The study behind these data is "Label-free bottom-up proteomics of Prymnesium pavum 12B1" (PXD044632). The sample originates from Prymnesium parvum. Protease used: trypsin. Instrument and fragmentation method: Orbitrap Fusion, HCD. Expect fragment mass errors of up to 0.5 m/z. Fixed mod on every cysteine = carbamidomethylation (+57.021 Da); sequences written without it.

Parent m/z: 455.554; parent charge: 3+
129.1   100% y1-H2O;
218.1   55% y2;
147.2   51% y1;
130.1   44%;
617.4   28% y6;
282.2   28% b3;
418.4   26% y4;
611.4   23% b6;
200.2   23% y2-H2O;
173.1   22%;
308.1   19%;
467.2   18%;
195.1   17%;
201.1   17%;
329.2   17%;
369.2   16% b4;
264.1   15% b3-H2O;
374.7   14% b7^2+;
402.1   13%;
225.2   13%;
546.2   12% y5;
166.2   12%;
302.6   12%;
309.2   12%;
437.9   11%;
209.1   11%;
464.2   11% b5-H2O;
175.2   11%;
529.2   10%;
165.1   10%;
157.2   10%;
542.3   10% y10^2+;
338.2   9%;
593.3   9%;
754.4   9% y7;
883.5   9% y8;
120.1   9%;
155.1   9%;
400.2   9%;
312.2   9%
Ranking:
1. SGHSIEHAQAEAK (99%)
Elemental formula: C56H89N19O21
Monoisotopic mass: 1363.6480 Da
Share of listed intensity explained: 56%
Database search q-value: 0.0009
Measured neutral mass: 1363.640 Da
Cleavage: one end was not made by the enzyme
Residues the ladder does not order: S1-H3, A10-E11